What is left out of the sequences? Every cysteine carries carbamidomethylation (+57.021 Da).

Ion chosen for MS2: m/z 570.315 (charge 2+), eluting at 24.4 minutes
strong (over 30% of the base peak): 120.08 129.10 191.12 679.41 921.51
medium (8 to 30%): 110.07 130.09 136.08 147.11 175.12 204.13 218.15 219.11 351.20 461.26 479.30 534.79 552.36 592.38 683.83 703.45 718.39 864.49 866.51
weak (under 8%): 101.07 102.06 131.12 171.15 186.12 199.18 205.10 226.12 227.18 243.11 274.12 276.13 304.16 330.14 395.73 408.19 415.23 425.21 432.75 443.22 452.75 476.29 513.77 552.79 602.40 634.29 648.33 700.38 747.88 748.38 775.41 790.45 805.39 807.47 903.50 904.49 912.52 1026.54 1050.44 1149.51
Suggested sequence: AFGGQSLKFGK (prob. 99%)
Mods: none | Formula: C53H82N14O14 | Calculated monoisotopic mass: 1138.6135 Da | Intensity explained: 72% | Backbone bonds with an ion: 10 of 10 | Protein match: Succinate dehydrogenase [ubiquinone] flavoprotein subunit, mitochondrial (SDHA, P31040) | Position in protein: 172-182 | Species: Homo sapiens | Neutral mass: 1138.615 Da
Matched peaks:
191.12 → a2
120.08 → F immonium
921.51 → y9
129.10 → y1-H2O
679.41 → y6
219.11 → b2
461.26 → y9^2
351.20 → y3
147.11 → y1
534.79 → y10^2
479.30 → y4
204.13 → y2
864.49 → y8
130.09 → y1-NH3
592.38 → y5
101.07 → Q immonium
205.10 → int. FG
276.13 → b3
432.75 → y8^2
330.14 → int. GGQS
904.49 → y9-NH3
243.11 → int. GGQ
790.45 → y7-NH3
807.47 → y7
395.73 → y7-NH3^2
903.50 → y9-H2O
476.29 → int. SLKF
452.75 → y9-NH3^2
186.12 → y2-H2O

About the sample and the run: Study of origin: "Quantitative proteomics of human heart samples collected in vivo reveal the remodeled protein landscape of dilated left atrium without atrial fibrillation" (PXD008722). The sample was sourced from Homo sapiens. Sample details: material: right atrium biopsy; clinical group: mitral valve regurgitation; fraction: 5. The proteins were cleaved with trypsin. MS/MS on Q Exactive, fragmentation by HCD.